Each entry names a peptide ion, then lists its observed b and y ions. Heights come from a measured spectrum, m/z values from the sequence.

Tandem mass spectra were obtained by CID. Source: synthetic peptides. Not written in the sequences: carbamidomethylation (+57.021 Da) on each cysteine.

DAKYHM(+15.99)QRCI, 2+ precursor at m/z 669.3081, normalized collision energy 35
292.133 : 2 "y2";
315.166 : 4 "b3";
430.697 : 3 "y6++";
448.234 : 8 "y3";
478.230 : 21 "b4";
512.229 : 12 "y7++";
523.745 : 9 "b8++";
576.292 : 52 "y4";
603.761 : 19 "b9++";
611.795 : 100 "y9++";
615.289 : 19 "b5";
723.328 : 20 "y5";
762.324 : 5 "b6";
860.387 : 43 "y6";
890.383 : 3 "b7";
1023.450 : 38 "y7";
1046.484 : 4 "b8"

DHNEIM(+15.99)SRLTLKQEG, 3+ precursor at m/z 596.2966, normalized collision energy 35
205.082 : 4 "y2";
253.093 : 30 "b2";
333.140 : 7 "y3";
367.136 : 7 "b3";
394.729 : 4 "y7++";
422.169 : 4 "b7++";
461.235 : 9 "y4";
472.780 : 5 "y8++";
496.179 : 14 "b4";
500.219 : 18 "b8++";
516.296 : 21 "y9++";
556.761 : 4 "b9++";
574.320 : 29 "y5";
589.814 : 9 "y10++";
607.285 : 9 "b10++";
609.263 : 5 "b5";
646.356 : 30 "y11++";
663.827 : 25 "b11++";
675.367 : 4 "y6";
710.877 : 29 "y12++";
727.875 : 25 "b12++";
756.298 : 4 "b6";
767.898 : 100 "y13++";
788.451 : 5 "y7";
791.904 : 12 "b13++";
843.330 : 2 "b7";
856.425 : 2 "b14++"

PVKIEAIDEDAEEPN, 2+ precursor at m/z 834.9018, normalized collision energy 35
325.223 : 3 "b3";
359.156 : 7 "y3";
438.307 : 4 "b4";
488.199 : 3 "y4";
498.274 : 1 "b9++";
555.787 : 6 "b10++";
559.236 : 5 "y5";
567.350 : 13 "b5";
591.306 : 1 "b11++";
638.387 : 13 "b6";
655.827 : 6 "b12++";
674.263 : 7 "y6";
720.349 : 27 "b13++";
736.841 : 2 "y13++";
751.471 : 56 "b7";
768.875 : 41 "b14++";
786.375 : 10 "y14++";
803.305 : 21 "y7";
866.498 : 17 "b8";
918.332 : 15 "y8";
995.541 : 13 "b9";
1031.416 : 5 "y9";
1102.453 : 6 "y10";
1110.568 : 19 "b10";
1181.605 : 12 "b11";
1231.496 : 2 "y11";
1310.647 : 28 "b12";
1344.580 : 4 "y12";
1439.690 : 100 "b13";
1472.675 : 2 "y13"

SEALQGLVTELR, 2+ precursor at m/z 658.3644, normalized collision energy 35
217.082 : 11 "b2";
288.203 : 38 "y2";
401.203 : 21 "b4";
417.246 : 16 "y3";
458.267 : 7 "y8++";
514.809 : 8 "y9++";
518.293 : 59 "y4";
529.262 : 20 "b5";
550.327 : 15 "y10++";
586.283 : 6 "b6";
614.848 : 5 "y11++";
617.362 : 49 "y5";
699.367 : 16 "b7";
730.446 : 15 "y6";
787.467 : 100 "y7";
798.436 : 25 "b8";
899.483 : 11 "b9";
915.526 : 62 "y8";
1028.610 : 17 "y9";
1099.647 : 10 "y10";
1141.610 : 5 "b11"

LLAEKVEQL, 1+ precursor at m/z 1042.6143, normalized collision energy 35
427.255 : 12 "b4";
555.350 : 22 "b5";
616.366 : 16 "y5";
654.419 : 83 "b6";
745.409 : 16 "y6";
783.461 : 74 "b7";
816.446 : 21 "y7";
911.520 : 100 "b8";
929.530 : 7 "y8"

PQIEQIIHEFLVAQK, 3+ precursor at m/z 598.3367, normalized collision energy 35
226.119 : 15 "b2";
275.171 : 1 "y2";
339.203 : 5 "b3";
346.208 : 5 "y3";
353.218 : 1 "y6++";
445.277 : 5 "y4";
468.245 : 6 "b4";
480.269 : 11 "b8++";
486.269 : 21 "y8++";
542.811 : 8 "y9++";
544.790 : 17 "b9++";
558.361 : 6 "y5";
618.325 : 10 "b10++";
663.382 : 7 "y11++";
674.867 : 15 "b11++";
705.429 : 12 "y6";
709.388 : 8 "b6";
724.401 : 7 "b12++";
727.904 : 23 "y12++";
759.919 : 5 "b13++";
784.446 : 100 "y13++";
822.472 : 7 "b7";
823.949 : 6 "b14++";
834.472 : 13 "y7";
848.475 : 20 "y14++";
971.531 : 12 "y8";
1084.615 : 2 "y9";
1348.726 : 1 "b11"

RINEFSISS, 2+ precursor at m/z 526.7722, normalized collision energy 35
193.082 : 20 "y2";
270.192 : 1 "b2";
306.166 : 2 "y3";
384.235 : 2 "b3";
393.198 : 5 "y4";
430.735 : 15 "b7++";
474.251 : 100 "b8++";
513.278 : 4 "b4";
540.266 : 2 "y5";
660.346 : 8 "b5";
747.378 : 8 "b6";
860.462 : 65 "b7";
947.495 : 5 "b8"

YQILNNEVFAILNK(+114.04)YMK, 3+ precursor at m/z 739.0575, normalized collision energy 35
278.153 : 2 "y2";
292.129 : 38 "b2";
405.213 : 13 "b3";
441.217 : 7 "y3";
455.744 : 3 "y6++";
512.286 : 2 "y7++";
518.297 : 3 "b4";
547.805 : 3 "y8++";
621.339 : 6 "y9++";
632.340 : 2 "b5";
670.873 : 2 "y10++";
683.354 : 8 "y4";
746.383 : 1 "b6";
792.416 : 4 "y12++";
797.397 : 22 "y5";
849.438 : 34 "y13++";
875.426 : 4 "b7";
887.978 : 2 "b14++";
905.980 : 100 "y14++";
910.482 : 19 "y6";
962.522 : 77 "y15++";
969.510 : 1 "b15++";
974.494 : 6 "b8";
1023.566 : 8 "y7";
1026.551 : 3 "y16++";
1035.030 : 1 "b16++";
1094.603 : 7 "y8";
1121.563 : 2 "b9";
1192.600 : 6 "b10";
1241.671 : 8 "y9";
1305.684 : 2 "b11";
1340.740 : 2 "y10"

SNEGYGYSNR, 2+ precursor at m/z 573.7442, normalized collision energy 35
175.119 : 3 "y1";
202.082 : 17 "b2";
289.162 : 8 "y2";
331.125 : 17 "b3";
376.194 : 34 "y3";
388.146 : 5 "b4";
473.207 : 11 "y8++";
530.228 : 5 "y9++";
539.257 : 21 "y4";
551.210 : 33 "b5";
596.279 : 100 "y5";
608.231 : 4 "b6";
759.342 : 25 "y6";
771.294 : 7 "b7";
816.363 : 67 "y7";
858.326 : 3 "b8";
945.406 : 39 "y8";
972.369 : 4 "b9"

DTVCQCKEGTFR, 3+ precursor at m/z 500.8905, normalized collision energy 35
217.082 : 10 "b2";
316.150 : 2 "b3";
322.187 : 2 "y2";
369.201 : 5 "y6++";
423.235 : 7 "y3";
446.686 : 3 "b7++";
449.216 : 8 "y7++";
476.181 : 3 "b4";
480.257 : 20 "y4";
511.208 : 5 "b8++";
513.245 : 6 "y8++";
539.718 : 2 "b9++";
593.261 : 93 "y9++";
604.240 : 1 "b5";
609.299 : 8 "y5";
642.795 : 100 "y10++";
764.270 : 2 "b6"

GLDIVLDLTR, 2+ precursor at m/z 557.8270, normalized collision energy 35
175.119 : 1 "y1";
276.167 : 8 "y2";
286.140 : 5 "b3";
358.719 : 2 "y6++";
389.251 : 4 "y3";
399.224 : 12 "b4";
415.261 : 2 "y7++";
472.774 : 4 "y8++";
498.292 : 20 "b5";
504.278 : 34 "y4";
529.316 : 100 "y9++";
611.376 : 14 "b6";
617.362 : 25 "y5";
716.430 : 23 "y6";
726.403 : 4 "b7";
829.514 : 3 "y7";
839.487 : 8 "b8";
940.535 : 3 "b9";
944.541 : 6 "y8"